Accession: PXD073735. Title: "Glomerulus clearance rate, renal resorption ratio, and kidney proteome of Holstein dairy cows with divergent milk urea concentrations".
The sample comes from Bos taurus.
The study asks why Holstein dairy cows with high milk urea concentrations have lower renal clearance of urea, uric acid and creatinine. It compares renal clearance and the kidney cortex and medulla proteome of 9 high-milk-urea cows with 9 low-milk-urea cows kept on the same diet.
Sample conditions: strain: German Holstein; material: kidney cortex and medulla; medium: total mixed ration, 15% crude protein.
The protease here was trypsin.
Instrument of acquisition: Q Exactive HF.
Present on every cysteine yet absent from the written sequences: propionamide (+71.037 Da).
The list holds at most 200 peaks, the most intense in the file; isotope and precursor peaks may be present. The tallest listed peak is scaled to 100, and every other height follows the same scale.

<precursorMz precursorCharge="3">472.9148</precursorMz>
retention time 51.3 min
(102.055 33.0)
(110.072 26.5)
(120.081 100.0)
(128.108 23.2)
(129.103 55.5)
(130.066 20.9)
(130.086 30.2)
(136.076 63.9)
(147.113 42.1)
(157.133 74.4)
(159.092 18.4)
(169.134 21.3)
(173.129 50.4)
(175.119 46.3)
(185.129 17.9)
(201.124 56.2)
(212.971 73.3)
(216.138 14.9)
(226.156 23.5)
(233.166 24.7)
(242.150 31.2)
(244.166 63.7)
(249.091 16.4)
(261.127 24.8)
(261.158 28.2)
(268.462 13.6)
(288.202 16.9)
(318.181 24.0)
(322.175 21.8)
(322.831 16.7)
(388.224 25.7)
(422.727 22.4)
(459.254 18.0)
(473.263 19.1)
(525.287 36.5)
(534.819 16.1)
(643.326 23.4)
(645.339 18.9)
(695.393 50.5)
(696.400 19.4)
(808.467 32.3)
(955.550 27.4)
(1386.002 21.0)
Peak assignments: 147.11 (y1), 244.17 (y2), 388.22 (y4), 459.25 (y5), 645.34 (y6), 422.73 (y8^2+), 185.13 (b2), 242.15 (b3), 129.10 (y1-H2O), 130.09 (y1-NH3), 226.16 (y2-H2O), 157.13 (a2), 159.09 (Imm-W)
Top hit: ALGALM[Oxidation]QAWAGSPK
Confidence: 0.99
Share of listed intensity explained: 31%
Backbone bonds with an ion: 8 of 13
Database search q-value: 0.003
From protein: D-3-phosphoglycerate dehydrogenase (PHGDH, Q5EAD2)
Location: 338-351
Protein's organism: Bos taurus
Order not fixed by the main ion series: A1-L2, A4-M6, Q7-A8, G11-S12